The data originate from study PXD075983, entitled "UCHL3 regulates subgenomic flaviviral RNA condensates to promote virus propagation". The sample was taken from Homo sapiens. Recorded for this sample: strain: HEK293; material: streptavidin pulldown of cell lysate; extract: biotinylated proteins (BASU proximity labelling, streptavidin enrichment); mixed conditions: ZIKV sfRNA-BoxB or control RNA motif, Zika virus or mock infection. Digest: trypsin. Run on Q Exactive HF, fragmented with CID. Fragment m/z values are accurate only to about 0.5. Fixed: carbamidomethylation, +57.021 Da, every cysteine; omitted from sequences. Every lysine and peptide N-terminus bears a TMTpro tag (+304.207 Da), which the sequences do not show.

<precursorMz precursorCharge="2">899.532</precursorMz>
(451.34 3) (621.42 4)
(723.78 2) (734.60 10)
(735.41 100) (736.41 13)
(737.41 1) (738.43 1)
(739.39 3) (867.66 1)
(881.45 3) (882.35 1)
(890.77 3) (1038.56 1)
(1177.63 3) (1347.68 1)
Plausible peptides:
#1 ITLQNTSDGIK (90%)
Mods: only the fixed ones
Molecular formula: C66[13C]14H138N16[15N]4O25
Identified fragments: y4 (736.41), y3 (621.42), precursor-H2O(2+) (890.77), b8 (1177.63), y1 (451.34), y4 13C (737.41), y7 (1038.56), b10 (1347.68)